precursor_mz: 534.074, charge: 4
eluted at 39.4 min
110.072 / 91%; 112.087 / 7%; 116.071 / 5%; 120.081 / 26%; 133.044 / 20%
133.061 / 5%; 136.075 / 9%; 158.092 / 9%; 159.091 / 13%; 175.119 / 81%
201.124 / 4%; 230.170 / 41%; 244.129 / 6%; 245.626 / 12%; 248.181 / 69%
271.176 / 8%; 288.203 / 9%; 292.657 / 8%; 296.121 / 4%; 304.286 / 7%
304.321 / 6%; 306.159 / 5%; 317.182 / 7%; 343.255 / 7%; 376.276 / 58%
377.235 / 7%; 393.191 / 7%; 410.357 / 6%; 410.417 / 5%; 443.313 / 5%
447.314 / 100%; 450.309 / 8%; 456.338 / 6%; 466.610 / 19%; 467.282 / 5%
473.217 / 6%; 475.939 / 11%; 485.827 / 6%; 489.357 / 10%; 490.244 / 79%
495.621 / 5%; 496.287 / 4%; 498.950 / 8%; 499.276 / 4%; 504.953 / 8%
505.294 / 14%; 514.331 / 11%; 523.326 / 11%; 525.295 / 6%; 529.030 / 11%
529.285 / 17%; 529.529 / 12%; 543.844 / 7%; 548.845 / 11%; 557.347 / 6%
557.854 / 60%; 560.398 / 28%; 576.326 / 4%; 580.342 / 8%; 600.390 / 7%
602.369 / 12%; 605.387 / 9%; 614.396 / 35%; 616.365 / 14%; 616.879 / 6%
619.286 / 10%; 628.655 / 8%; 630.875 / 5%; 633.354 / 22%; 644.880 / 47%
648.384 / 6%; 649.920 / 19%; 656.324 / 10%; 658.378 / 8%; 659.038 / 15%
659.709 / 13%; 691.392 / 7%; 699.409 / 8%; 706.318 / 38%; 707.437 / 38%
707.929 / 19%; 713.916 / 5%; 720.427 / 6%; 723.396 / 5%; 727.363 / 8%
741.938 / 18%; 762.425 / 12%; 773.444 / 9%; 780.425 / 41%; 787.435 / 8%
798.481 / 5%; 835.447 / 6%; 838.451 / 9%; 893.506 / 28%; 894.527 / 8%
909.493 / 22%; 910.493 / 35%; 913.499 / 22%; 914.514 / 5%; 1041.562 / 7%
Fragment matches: 133.044 -> C(cam) immonium | 230.170 -> cleaved tag | 376.276 -> y1 | 447.314 -> y2 | 450.309 -> b4^2 | 485.827 -> b5^2 | 514.331 -> b6^2 | 548.845 -> b7-H2O^2 | 557.854 -> b7^2 | 560.398 -> y3 | 605.387 -> b8-H2O^2 | 614.396 -> b8^2 | 649.920 -> b9^2 | 707.437 -> b10^2 | 720.427 -> y4 | 787.435 -> b11^2 | 835.447 -> y5
Likeliest peptide: (tmt)-K(tmt)QLAAGSIADC(cam)LAK(tmt)
Estimated probability: 0.99
Runners-up: none found
Mods: a TMT 6/10/11-plex tag on the N-terminus, a TMT 6/10/11-plex tag on K1, carbamidomethylation on C11 and a TMT 6/10/11-plex tag on K14 | Chemical formula: C85[13C]12H168N21[15N]3O26S | Theoretical neutral mass: 2132.2596 Da | Explained intensity: 28% | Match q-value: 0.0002 | Source protein: Plasminogen (Plg, Q01177) | Residues: 39-52 | Organism: Rattus norvegicus

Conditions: Taxon: Rattus norvegicus. The sample: material: adenohypophysis; multiplexed conditions: negative control and GnRH (gonadorelin) treated. Protein cleavage by trypsin. Mass spectrometer Q Exactive HF, fragmentation HCD.